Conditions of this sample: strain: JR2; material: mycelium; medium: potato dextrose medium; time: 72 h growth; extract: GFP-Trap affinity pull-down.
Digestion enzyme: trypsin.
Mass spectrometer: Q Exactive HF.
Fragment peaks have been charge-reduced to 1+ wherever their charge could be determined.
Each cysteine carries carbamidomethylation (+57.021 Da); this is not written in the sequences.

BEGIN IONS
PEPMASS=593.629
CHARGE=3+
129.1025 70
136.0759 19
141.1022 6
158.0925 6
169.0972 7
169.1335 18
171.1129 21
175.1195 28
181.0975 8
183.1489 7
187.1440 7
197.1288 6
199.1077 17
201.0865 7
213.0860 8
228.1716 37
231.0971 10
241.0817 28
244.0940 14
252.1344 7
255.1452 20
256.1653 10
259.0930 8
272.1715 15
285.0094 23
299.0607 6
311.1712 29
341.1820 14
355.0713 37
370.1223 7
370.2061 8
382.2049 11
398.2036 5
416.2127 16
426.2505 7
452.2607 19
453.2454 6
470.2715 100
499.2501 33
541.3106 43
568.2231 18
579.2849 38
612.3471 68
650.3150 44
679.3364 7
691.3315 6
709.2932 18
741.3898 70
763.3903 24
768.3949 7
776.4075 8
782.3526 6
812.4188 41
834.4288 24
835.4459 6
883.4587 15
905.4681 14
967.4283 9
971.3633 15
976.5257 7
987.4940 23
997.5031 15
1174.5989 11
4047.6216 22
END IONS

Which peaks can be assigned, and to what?
y4+ at 470.2715, y7+ at 741.3898, y6+ at 612.3471, y5+ at 541.3106, y8+ at 812.4188, y10++ at 499.2501, PVN internal at 311.1712, y1+ at 175.1195, b2-H2O+ at 241.0817, PT-CO internal at 171.1129, y2-NH3+ at 255.1452, y4-H2O+ at 452.2607, PV-CO internal at 169.1335, b5-H2O+ at 568.2231, PT internal at 199.1077, y2+ at 272.1715, y9+ at 883.4587, y10+ at 997.5031, AAPT internal at 341.1820, PVNA internal at 382.2049, a2+ at 231.0971, b9+ at 967.4283, b2+ at 259.0930, PT-H2O internal at 181.0975, AP internal at 169.0972, AE internal at 201.0865, b3-H2O+ at 370.1223, y4-NH3+ at 453.2454, b7+ at 782.3526, y1-NH3+ at 158.0925, PV internal at 197.1288, AP-CO internal at 141.1022, y8-NH3++ at 398.2036

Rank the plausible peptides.
EEEPTPVNAAEAAPTPR (90%)

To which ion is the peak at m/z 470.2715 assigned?
The identity of the m/z 470.2715 peak is y4+: the last 4 residues (PTPR), charge 1+.

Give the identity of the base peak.
m/z 470.2715 is assigned as y4+, that is, the last 4 residues (PTPR), charge 1+.

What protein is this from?
BHLH domain-containing protein (VDGE_03292, A0A444RY44), residues 521 to 537 (shared; other genes: 1).